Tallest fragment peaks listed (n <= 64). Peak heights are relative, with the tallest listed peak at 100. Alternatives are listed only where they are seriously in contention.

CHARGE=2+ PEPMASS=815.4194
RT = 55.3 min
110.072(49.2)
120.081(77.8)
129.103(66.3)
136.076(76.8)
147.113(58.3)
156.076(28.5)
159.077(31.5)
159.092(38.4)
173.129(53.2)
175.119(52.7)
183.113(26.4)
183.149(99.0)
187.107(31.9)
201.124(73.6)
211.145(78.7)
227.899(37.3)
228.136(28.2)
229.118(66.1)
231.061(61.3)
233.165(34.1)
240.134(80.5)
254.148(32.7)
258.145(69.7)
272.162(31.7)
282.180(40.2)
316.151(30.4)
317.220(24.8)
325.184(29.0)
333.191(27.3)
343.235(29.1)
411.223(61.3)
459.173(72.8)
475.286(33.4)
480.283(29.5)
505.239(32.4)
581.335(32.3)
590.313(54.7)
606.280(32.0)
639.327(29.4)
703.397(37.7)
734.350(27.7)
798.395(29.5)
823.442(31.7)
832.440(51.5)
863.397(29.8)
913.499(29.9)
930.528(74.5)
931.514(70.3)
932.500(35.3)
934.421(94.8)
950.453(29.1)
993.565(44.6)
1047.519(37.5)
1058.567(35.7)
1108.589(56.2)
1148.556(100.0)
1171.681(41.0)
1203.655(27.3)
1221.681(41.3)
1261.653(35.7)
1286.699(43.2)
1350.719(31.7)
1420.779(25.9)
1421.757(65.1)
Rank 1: DDIDLQNLIDSLQK
Estimated confidence: 0.99
Next best: none
Elemental formula: C69H116N18O27
Precursor mass error: -0.9 ppm
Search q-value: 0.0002
Source protein: Tetraspanin-14 (TSPAN14, Q8NG11)
Position in protein: 136-149
Protein's organism: Homo sapiens
Observed mass: 1628.824 Da
Annotation: 129.103 = y1-H2O, 147.113 = y1, 231.061 = b2, 258.145 = y2-NH3, 316.151 = a3, 459.173 = b4, 475.286 = y4, 590.313 = y5, 703.397 = y6, 913.499 = y8-NH3, 930.528 = y8, 1058.567 = y9, 1171.681 = y10, 1286.699 = y11

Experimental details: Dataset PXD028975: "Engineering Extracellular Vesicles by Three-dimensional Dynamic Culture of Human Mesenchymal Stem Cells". Source organism: Homo sapiens. Sample conditions: strain: primary bone marrow mesenchymal stem cells; material: extracellular vesicles from conditioned medium; treatment: 3D dynamic aggregate culture; medium: alpha-MEM with 10% EV-depleted fetal bovine serum; extract: PEG precipitation, S-trap digest, high pH reversed-phase fractionation. Protein digestion was performed with trypsin. Data were collected on Q Exactive HF.